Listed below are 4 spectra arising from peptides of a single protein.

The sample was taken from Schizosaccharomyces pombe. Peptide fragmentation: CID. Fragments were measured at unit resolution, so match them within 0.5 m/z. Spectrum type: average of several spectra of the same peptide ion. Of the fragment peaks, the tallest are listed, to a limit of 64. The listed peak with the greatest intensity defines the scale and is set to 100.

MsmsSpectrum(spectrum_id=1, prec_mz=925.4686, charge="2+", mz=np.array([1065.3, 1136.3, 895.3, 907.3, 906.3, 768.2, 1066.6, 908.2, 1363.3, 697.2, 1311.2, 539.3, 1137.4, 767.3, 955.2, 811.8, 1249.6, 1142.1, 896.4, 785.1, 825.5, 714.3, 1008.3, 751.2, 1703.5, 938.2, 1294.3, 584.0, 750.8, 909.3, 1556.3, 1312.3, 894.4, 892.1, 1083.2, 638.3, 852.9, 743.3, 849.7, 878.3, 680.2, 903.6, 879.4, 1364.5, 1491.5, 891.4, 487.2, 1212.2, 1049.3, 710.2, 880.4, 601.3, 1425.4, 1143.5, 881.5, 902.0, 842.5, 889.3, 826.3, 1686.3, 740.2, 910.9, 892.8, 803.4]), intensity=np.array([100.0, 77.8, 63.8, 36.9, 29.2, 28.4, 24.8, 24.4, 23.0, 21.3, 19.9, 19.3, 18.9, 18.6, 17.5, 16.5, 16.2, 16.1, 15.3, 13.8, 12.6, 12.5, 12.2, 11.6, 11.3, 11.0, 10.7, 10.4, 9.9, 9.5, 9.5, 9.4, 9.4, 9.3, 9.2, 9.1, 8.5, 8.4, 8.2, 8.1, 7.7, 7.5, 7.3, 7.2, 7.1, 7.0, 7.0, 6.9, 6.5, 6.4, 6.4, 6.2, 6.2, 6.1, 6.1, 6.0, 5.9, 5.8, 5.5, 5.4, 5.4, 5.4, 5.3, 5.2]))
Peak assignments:
y5	638.3
y7 +QE	895.3
y8 +I	1008.3
y9 +G	1065.3
y10 +A	1136.3
y11 +L	1249.6
y12 +N	1363.3
y13 +Q	1491.5
y14^2 +M	811.8
b4	487.2
b5 +N	601.3
b6 +L	714.3
b7 +A	785.1
b9 +GI	955.2
b10 +Q	1083.2
b11 +E	1212.2
b13 +VN	1425.4
b14 +M	1556.3
b15 +F	1703.5
y7-17	878.3
b5-17	584.0
b6-17	697.2
b7-17	768.2
b9-17	938.2
b12-17	1294.3
y6 or b7-18	767.3
y7 13C	896.4
y10 13C	1137.4
y12 13C	1364.5
Proposed sequence: LNMQNLAGIQEVNMFK, probability 99%

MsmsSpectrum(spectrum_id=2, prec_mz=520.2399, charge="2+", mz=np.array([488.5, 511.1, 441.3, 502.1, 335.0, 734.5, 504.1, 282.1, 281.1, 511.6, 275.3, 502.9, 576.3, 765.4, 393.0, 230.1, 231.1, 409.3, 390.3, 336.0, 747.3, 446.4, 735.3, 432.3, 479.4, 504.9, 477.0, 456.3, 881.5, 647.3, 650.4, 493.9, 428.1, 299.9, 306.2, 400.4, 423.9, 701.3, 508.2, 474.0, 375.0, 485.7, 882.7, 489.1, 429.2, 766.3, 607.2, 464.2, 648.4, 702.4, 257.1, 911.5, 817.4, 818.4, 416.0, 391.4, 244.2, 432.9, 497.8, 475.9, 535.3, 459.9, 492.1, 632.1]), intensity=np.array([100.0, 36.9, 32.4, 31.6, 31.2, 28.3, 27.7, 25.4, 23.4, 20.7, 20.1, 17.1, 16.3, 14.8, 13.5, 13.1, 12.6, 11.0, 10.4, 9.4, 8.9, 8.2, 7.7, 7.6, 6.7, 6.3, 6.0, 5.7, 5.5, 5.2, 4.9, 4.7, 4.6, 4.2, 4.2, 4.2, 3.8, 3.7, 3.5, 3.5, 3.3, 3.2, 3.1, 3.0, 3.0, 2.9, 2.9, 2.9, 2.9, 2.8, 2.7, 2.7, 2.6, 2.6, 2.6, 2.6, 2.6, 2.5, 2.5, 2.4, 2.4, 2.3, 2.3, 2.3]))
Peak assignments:
y2 +KK	275.3
y3 +D	390.3
y5 +AD	576.3
y6 +A	647.3
y7 +S	734.5
y8 +M(+15.99)	881.5
y8^2	441.3
b3 +SAM(+15.99)	306.2
b4 +S	393.0
b5 +A	464.2
b6 +A	535.3
b7 +D	650.4
b8 +D	765.4
b5-18	446.4
b8-18	747.3
precursor-18^2	511.1
y3 13C	391.4
y6 13C	648.4
b8 13C	766.3
Proposed sequence: SAM(+15.99)SAADDKK, probability 99%

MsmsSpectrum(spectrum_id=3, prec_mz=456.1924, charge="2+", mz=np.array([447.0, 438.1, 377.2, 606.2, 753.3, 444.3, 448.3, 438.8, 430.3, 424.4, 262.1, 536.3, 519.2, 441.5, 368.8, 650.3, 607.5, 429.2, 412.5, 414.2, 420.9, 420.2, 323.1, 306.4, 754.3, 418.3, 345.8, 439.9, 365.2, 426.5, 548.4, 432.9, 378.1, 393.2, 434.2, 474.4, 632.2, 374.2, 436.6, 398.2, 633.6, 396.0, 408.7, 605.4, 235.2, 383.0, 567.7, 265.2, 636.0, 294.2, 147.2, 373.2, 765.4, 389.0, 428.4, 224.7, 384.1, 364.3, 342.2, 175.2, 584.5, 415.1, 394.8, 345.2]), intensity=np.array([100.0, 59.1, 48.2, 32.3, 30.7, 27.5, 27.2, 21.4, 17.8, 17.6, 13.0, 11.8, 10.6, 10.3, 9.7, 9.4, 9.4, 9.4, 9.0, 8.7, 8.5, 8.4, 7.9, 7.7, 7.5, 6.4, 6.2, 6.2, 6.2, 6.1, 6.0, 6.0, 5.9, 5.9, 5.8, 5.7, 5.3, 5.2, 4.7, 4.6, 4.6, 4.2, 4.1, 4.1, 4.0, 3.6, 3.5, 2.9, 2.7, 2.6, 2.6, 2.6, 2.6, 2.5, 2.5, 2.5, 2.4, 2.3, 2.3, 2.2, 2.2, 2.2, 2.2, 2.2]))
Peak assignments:
y1 +K	147.2
y2 +D	262.1
y3 +D	377.2
y4 +A	448.3
y5 +A	519.2
y6 +S	606.2
y7 +M(+15.99)	753.3
b4	393.2
b7 +AAD	650.3
b8 +D	765.4
y4-18	430.3
b7-18	632.2
precursor-18^2	447.0
y3 13C	378.1
y7 13C	754.3
Proposed sequence: SAM(+15.99)SAADDK, probability 99%

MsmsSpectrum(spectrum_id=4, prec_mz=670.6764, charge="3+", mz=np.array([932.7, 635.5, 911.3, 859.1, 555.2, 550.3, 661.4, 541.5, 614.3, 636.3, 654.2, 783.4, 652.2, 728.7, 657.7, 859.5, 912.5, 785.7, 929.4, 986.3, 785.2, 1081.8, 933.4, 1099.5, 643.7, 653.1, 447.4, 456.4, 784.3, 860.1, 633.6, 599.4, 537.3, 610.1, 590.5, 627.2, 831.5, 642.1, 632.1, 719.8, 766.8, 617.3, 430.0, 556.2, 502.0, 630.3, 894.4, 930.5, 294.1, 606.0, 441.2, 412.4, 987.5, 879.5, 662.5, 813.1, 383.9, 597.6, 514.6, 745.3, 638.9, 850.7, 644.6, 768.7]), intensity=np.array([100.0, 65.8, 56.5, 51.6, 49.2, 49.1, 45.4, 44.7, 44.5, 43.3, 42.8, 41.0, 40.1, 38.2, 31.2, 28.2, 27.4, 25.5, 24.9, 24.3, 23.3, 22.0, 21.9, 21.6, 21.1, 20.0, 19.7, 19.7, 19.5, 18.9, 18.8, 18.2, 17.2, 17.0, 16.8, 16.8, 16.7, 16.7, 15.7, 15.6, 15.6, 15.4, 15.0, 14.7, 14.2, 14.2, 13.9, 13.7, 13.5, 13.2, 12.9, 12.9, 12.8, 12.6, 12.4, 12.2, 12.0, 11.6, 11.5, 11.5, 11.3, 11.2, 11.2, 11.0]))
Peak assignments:
y2 +FK	294.1
y3 +M(+15.99)	441.2
y4 +N	555.2
y5 +V	654.2
y6 +E	783.4
y7 +Q	911.3
y11^2	633.6
b6	745.3
b8 +LA	929.4
b10 +GI	1099.5
b10^2	550.3
b11^2 +Q	614.3
b13^2 +EV	728.7
b15^2 +NM(+15.99)	859.1
b16^2 +F	932.7
b8-18^2 or y7^2	456.4
y9^2 or b10-18^2	541.5
y4 13C	556.2
y6 13C	784.3
b8 13C	930.5
Proposed sequence: KLNM(+15.99)QNLAGIQEVNM(+15.99)FK, probability 99%

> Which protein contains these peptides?
Nascent polypeptide-associated complex subunit beta (btf3, Q92371).

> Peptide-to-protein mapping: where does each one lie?
SAMSAADDK (31-39), SAMSAADDKK (31-40), KLNMQNLAGIQEVNMFK (47-63), LNMQNLAGIQEVNMFK (48-63).

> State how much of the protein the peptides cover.
27 of 151 residues, which is 18%.